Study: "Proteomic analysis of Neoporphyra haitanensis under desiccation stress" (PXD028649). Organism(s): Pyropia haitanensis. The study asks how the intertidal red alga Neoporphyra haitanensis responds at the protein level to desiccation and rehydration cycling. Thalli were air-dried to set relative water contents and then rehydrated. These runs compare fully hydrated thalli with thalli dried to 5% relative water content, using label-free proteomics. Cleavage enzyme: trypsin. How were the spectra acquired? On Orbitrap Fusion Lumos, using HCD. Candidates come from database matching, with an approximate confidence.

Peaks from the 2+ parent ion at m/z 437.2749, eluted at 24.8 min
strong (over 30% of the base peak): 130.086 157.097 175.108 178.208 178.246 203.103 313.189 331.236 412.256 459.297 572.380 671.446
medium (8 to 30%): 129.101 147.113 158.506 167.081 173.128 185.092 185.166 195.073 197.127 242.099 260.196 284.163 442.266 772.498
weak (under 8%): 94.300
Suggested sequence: TTVIQALK
P(correct): 0.99
Modified residues: none; Matched intensity: 75%; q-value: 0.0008; Source protein: Large ribosomal subunit protein uL5c (rpl5, M9PQP8); Protein positions: 9-16; Precursor neutral mass: 872.535 Da; Order not shown by the fragments: none
Peaks accounted for: y1-H2O (129.101), y1-NH3 (130.086), y1 (147.113), a2 (175.108), b2-H2O (185.092), b2 (203.103), y2 (260.196), b3-H2O (284.163), int(IQA) (313.189), y3 (331.236), int(VIQA) (412.256), y4-NH3 (442.266), y4 (459.297), y5 (572.380), y6 (671.446), y7 (772.498)